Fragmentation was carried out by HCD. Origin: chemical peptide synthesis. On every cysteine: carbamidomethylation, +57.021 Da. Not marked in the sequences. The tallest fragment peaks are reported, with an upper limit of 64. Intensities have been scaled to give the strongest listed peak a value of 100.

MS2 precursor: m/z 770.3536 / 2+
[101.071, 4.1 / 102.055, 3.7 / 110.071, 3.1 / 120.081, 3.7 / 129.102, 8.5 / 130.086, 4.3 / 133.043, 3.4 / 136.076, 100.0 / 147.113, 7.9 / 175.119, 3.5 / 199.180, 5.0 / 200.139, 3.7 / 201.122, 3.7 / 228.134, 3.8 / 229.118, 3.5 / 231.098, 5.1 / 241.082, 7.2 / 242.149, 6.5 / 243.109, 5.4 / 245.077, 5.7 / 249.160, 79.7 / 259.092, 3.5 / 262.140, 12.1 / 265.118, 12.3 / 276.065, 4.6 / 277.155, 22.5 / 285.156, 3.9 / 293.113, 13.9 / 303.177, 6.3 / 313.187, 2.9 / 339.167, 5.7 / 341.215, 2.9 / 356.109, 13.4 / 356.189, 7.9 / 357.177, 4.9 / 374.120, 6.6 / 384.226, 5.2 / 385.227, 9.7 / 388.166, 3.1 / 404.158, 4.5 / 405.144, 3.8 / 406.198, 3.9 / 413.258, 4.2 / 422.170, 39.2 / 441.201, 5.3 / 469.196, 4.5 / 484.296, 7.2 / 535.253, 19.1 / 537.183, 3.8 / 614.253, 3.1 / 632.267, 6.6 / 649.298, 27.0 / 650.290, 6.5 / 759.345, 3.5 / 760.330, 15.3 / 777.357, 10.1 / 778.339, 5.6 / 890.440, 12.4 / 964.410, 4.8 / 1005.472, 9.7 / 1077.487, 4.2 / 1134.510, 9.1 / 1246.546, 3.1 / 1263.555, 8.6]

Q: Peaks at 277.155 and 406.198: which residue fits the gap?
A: The observed gap, 129.043, agrees with the residue mass of glutamate (E), 129.043.

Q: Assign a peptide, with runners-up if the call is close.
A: LYEEDLQNLCDK
How sure: 0.99

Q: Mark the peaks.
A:
  136.076 imm(Y)
  249.160 a2
  422.170 y3
  649.298 y5
  277.155 b2
  535.253 y4
  760.330 y6-NH3
  293.113 internal YE
  356.109 internal EED-H2O
  890.440 y7
  265.118 internal YE-CO
  262.140 y2
  777.357 y6
  1134.510 y9
  1263.555 y10
  129.102 y1-H2O
  147.113 y1
  241.082 internal EE-H2O
  374.120 internal EED
  242.149 internal LQ
  245.077 internal ED
  243.109 internal QN
  231.098 internal EE-CO
  357.177 internal DLQ
  276.065 internal CD
  404.158 y3-H2O
  130.086 y1-NH3
  101.071 imm(Q)
  406.198 b3
  537.183 internal YEED
  405.144 y3-NH3
  228.134 internal NL
  102.055 imm(E)
  201.122 internal DL-CO
  200.139 internal NL-CO
  759.345 y6-H2O
  259.092 internal EE
  229.118 internal DL
  133.043 imm(C(cam))
  388.166 internal NLC

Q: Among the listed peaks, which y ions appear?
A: y1, y2, y3, y4, y5, y6, y7, y9 and y10.

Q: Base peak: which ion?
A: At m/z 136.076: imm(Y), corresponding to the immonium ion of tyrosine.